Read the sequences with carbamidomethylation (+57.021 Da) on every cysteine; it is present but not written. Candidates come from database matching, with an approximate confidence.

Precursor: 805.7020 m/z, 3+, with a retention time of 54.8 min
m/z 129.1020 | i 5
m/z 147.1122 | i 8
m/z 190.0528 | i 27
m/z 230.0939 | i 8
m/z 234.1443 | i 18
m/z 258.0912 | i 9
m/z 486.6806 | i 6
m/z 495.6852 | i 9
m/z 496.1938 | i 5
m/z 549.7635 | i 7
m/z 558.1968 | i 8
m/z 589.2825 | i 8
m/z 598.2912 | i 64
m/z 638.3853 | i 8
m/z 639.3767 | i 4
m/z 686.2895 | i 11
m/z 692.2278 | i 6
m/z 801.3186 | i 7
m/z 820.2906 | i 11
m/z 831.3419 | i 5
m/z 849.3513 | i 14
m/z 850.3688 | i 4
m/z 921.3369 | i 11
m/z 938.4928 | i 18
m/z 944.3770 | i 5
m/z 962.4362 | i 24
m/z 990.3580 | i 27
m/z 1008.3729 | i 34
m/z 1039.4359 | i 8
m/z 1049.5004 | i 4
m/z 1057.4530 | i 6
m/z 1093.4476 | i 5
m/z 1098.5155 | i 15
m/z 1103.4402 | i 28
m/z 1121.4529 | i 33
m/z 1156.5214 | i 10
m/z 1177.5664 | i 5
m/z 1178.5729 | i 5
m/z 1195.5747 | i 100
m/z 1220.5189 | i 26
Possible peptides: {"[Acetyl]-M[Oxidation]DYSHQTSLVPCGQDKYISK": "99%"}
Formula: C103H159N27O36S2
Theoretical neutral mass: 2414.0882 Da
Precursor mass error: -1.7 ppm
Intensity explained: 86%
Backbone bonds with an ion: 12 of 19
Protein match: Ras association domain-containing protein 2 (RASSF2, P50749)
Stretches of unproven order: D2-H5, G13-D15, K16-I18
Interpreted peaks: y1 +K 147.11, y2 +S 234.14, y5 +KYI 638.39, y8 +GQD 938.49, y9 +C 1098.52, y9^2 549.76, y10 +P 1195.57, y10^2 598.29, b1 +[Acetyl]-M[Oxidation] 190.05, b5 692.23, b6 +Q 820.29, b7 +T 921.34, b8 +S 1008.37, b9 +L 1121.45, b10 +V 1220.52, y1-H2O 129.10, y10-H2O 1177.57, y10-H2O^2 589.28, b8-CH4SO 944.38, b8-H2O 990.36, b8-H2O^2 495.69, b9-CH4SO 1057.45, b9-H2O 1103.44, b10-CH4SO 1156.52, internal PC-CO 230.09, internal PC 258.09, internal PCGQD 558.20, internal PCGQDK 686.29, y10-H2O iso1 1178.57

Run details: Derived from Homo sapiens. Proteolytic enzyme: trypsin. Fragmentation used: HCD.